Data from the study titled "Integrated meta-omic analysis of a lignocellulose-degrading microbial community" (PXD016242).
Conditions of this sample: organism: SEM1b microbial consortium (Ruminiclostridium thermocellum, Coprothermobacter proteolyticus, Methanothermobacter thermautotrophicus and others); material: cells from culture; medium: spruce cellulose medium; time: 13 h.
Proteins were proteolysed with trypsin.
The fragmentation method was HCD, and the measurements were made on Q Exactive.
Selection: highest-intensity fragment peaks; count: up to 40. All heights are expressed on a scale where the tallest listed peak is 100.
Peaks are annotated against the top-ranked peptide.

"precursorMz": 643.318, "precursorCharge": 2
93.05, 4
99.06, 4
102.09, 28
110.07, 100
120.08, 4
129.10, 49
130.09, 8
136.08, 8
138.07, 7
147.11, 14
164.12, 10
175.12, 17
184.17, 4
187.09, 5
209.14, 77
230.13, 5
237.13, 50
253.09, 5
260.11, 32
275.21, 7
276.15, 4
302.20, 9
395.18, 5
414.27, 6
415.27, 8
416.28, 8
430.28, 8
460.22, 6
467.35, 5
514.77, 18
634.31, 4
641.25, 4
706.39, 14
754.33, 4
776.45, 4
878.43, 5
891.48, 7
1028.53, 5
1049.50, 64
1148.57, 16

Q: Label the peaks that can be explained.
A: imm H 110.07 | imm F 120.08 | y1 175.12 | a2 209.14 | b2 237.13 | b3-H2O 276.15 | y4 430.28 | precursor-H2O^2 634.31 | y6 706.39 | y8 878.43 | y10 1049.50 | y11 1148.57

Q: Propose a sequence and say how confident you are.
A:
  HVGNGDFEAAIR, very strong

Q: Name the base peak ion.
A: m/z 110.07 = imm H; the immonium ion of histidine.

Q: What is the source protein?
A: FAD-dependent pyridine nucleotide-disulfide oxidoreductase (Cthe_3004, A3DJS1, Acetivibrio thermocellus), residues 129 to 140.